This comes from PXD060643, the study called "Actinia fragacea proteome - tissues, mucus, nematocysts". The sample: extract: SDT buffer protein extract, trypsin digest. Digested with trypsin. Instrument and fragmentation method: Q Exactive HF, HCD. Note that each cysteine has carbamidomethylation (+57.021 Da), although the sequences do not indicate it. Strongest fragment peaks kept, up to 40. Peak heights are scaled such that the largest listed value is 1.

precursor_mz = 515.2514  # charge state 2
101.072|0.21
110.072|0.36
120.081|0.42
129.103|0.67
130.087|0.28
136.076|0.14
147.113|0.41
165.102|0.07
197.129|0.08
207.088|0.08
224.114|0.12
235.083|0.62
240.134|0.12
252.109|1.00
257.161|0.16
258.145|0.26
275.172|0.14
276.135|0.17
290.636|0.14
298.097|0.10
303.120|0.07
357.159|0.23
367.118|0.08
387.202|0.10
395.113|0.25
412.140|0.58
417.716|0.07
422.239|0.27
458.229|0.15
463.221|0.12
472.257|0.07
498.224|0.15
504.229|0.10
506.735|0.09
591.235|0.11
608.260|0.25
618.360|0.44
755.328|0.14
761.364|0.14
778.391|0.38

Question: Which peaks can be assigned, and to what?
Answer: 147.113 [y1], 275.172 [y2], 422.239 [y3], 618.360 [y5], 778.391 [y6], 458.229 [y7^2+], 252.109 [b2], 412.140 [b3], 608.260 [b5], 755.328 [b6], 129.103 [y1-18], 130.087 [y1-17], 257.161 [y2-18], 258.145 [y2-17], 761.364 [y6-17], 235.083 [b2-17], 395.113 [b3-17], 591.235 [b5-17], 224.114 [a2], 506.735 [precursor-17^2+], 197.129 [PV internal], 276.135 [FQ internal], 298.097 [HC internal], 357.159 [CPV internal], 472.257 [PVFQ internal], 504.229 [CPVF internal], 101.072 [imm. Q], 110.072 [imm. H], 120.081 [imm. F]

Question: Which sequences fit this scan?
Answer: NHCPVFQK
Estimated confidence: confident, 99%

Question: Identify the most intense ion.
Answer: At m/z 252.109: b2, corresponding to the first 2 residues (NH), charge 1+.

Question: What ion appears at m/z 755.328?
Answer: m/z 755.328 is labelled b6, which refers to the first 6 residues (NHCPVF), charge 1+.